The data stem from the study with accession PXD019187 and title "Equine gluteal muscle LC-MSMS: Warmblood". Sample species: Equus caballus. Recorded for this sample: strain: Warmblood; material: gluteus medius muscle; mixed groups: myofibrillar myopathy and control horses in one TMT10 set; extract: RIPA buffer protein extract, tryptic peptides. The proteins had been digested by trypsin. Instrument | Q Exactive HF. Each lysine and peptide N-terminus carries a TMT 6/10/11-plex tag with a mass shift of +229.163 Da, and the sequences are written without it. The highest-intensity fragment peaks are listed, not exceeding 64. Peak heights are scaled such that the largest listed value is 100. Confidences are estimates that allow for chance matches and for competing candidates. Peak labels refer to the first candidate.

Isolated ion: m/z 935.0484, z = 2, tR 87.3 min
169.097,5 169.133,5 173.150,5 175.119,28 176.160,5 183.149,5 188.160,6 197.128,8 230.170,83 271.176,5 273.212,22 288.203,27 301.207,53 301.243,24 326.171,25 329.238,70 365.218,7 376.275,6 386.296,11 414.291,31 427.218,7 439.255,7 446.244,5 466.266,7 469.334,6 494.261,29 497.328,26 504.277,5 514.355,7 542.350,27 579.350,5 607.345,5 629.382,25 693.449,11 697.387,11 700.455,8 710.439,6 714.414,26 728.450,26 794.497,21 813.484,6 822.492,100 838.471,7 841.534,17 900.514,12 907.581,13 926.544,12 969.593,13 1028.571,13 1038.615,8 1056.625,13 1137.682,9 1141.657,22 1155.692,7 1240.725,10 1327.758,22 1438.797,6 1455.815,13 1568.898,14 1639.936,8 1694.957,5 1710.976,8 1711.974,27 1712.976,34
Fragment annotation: 175.119 is y1, 288.203 is y2, 504.277 is y4, 714.414 is y6, 813.484 is y7, 900.514 is y8, 1028.571 is y9, 1141.657 is y10, 1240.725 is y11, 1327.758 is y12, 1455.815 is y13, 1568.898 is y14, 301.207 is b1, 414.291 is b2, 542.350 is b3, 629.382 is b4, 728.450 is b5, 841.534 is b6, 969.593 is b7, 1056.625 is b8, 1155.692 is b9, 271.176 is y2-NH3, 697.387 is y6-NH3, 1438.797 is y13-NH3, 710.439 is b5-H2O, 1038.615 is b8-H2O, 1137.682 is b9-H2O, 273.212 is a1, 386.296 is a2, 514.355 is a3, 700.455 is a5, 926.544 is prec-NH3²⁺, 169.133 is int VP-CO, 197.128 is int VP, 427.218 is int PLSE, 230.170 is intact tag
Hits:
* ALQSVLQSVPLSELR 0.99
PTMs: only the fixed ones
Elemental formula: C80[13C]4H146N21[15N]O25
Monoisotopic mass: 1868.0934 Da
Precursor mass error: -6.0 ppm
Taxon: Equus caballus